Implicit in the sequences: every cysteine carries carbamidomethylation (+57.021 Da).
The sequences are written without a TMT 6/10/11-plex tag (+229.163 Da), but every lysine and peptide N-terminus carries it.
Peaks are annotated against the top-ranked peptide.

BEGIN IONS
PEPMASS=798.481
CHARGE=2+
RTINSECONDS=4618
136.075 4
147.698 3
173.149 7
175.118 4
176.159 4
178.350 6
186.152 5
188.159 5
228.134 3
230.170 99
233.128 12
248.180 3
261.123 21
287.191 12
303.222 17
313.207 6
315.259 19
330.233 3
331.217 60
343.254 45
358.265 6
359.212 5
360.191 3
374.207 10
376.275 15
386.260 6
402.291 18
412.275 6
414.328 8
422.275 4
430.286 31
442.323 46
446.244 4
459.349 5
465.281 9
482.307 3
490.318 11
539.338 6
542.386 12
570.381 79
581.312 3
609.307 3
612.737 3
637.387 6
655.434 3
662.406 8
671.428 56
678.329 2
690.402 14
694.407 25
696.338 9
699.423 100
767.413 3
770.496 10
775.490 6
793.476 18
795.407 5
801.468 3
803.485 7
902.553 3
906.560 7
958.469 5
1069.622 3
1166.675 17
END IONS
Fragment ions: 230.170 is tag ion, 331.217 is b1, 430.286 is b2, 694.407 is y4, 402.291 is a2, 793.476 is y5, 1166.675 is y8, 303.222 is a1, 376.275 is y1, 690.402 is b4, 490.318 is y2, 374.207 is PYI internal, 662.406 is a4, 803.485 is b5, 906.560 is y6, 412.275 is b2-H2O, 775.490 is a5, 637.387 is y3, 358.265 is y1-H2O, 136.075 is imm. Y, 902.553 is b6, 1069.622 is y7, 360.191 is VPY internal
Matches:
#1 TVPYIVGFNK: 99%
Mods: only the fixed ones
Calculated monoisotopic mass: 1594.9489 Da
Intensity explained: 42%
Backbone bonds with an ion: 9 of 9
Specificity: one end was not made by the enzyme
Order not shown by the fragments: none

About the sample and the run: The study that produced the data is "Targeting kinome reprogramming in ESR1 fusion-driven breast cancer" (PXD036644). The study's record names Homo sapiens and Mus musculus. Sample details: material: patient-derived xenograft tumor; clinical group: ER-positive breast cancer; fraction: 04. Proteins were subjected to digestion with trypsin. Data were collected with HCD fragmentation on LTQ Orbitrap.